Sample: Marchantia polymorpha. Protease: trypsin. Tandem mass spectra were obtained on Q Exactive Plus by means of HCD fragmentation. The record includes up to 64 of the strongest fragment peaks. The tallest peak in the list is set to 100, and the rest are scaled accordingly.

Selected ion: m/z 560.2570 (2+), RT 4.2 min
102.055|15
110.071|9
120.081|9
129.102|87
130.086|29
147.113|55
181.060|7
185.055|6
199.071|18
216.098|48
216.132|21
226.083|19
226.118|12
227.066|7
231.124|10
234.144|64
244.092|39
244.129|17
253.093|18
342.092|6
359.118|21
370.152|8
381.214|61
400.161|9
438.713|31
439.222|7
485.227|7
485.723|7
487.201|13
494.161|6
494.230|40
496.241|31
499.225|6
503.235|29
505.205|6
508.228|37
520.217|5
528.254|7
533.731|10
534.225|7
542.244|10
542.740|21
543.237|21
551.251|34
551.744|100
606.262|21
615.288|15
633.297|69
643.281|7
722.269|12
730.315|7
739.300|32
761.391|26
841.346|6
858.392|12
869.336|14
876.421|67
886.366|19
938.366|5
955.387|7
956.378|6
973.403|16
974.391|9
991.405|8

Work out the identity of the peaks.
| m/z | ion |
|---|---|
| 147.11 | y1 +K |
| 234.14 | y2 +S |
| 381.21 | y3 +F |
| 496.24 | y4 +D |
| 633.30 | y5 +H |
| 761.39 | y6 +K |
| 876.42 | y7 +D |
| 438.71 | y7 2+ |
| 503.24 | y8 2+ +E |
| 244.09 | b2 +NE |
| 359.12 | b3 +D |
| 739.30 | b6 +KHD |
| 370.15 | b6 2+ |
| 886.37 | b7 +F |
| 973.40 | b8 +S |
| 487.20 | b8 2+ |
| 129.10 | y1-H2O |
| 130.09 | y1-NH3 |
| 216.13 | y2-H2O |
| 615.29 | y5-H2O |
| 494.23 | y8-H2O 2+ |
| 226.08 | b2-H2O |
| 227.07 | b2-NH3 |
| 342.09 | b3-NH3 |
| 606.26 | b5-H2O |
| 722.27 | b6-NH3 |
| 869.34 | b7-NH3 |
| 955.39 | b8-H2O |
| 956.38 | b8-NH3 |
| 216.10 | a2 |
| 551.25 | precursor-H2O 2+ |
| 551.74 | precursor-NH3 2+ |
| 244.13 | int(DK) |
| 253.09 | int(HD) |
| 400.16 | int(HDF) |
| 528.25 | int(KHDF) |
| 102.06 | imm(E) |
| 110.07 | imm(H) |
| 120.08 | imm(F) |

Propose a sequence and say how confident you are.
{"NEDKHDFSK": "99%"}

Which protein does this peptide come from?
60S ribosomal protein L7a (AXG93_3825s1270, A0A176W861), residues 206 to 214 (other genes whose proteins hold it: 1).

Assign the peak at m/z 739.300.
The peak at m/z 739.300 is b6: the first 6 residues (NEDKHD), charge 1+.

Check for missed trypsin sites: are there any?
Count: 1. Location: after K4.

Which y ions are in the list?
y1, y2, y3, y4, y5, y6, y7 and y8.